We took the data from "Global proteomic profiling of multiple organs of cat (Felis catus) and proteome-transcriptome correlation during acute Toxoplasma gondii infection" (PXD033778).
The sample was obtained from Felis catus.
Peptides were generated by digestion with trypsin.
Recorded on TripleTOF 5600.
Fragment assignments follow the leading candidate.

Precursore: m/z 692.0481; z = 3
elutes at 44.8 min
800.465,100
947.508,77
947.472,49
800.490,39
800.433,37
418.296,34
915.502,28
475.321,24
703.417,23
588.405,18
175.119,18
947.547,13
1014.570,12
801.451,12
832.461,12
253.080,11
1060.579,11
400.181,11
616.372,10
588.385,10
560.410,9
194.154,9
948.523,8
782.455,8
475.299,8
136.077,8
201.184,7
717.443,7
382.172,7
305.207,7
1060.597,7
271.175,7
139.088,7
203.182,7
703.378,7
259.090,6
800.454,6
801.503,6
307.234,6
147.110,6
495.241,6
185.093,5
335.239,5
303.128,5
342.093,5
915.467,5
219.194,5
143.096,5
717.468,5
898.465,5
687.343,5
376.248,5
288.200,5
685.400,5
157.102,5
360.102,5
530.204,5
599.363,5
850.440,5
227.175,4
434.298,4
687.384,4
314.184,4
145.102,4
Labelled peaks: y1 +R (175.12), y2 +L (288.20), y5 +NTL (616.37), y6 +S (703.42), y7 +P (800.47), y8 +D (915.50), y9 +V (1014.57), b1 +(itraq8)-L (418.30), b2 +G (475.32), b3 +L (588.41), b4 +E (717.44), b5 +D (832.46), b6 +D (947.51), b7 +I (1060.58), y2-NH3 (271.18), y6-H2O (685.40), y7-H2O (782.46), y8-NH3 (898.47), a3 (560.41), int(PS) (185.09), int(LL) (227.18), int(EDD-H2O) (342.09), int(EDD) (360.10), int(PSNT) (400.18)
Ranking:
1. (itraq8)-LGLEDDIVDPSNTLLR [0.99]
Modified residues: an iTRAQ 8-plex tag on the N-terminus
Intensity explained: 55%
Bonds covered: 13 of 15
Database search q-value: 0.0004
Protein: FYVE, RhoGEF and PH domain containing 2 (FGD2, A0ABI7Z5G0)
Protein's organism: Felis catus
Order not fixed by the main ion series: N12-L14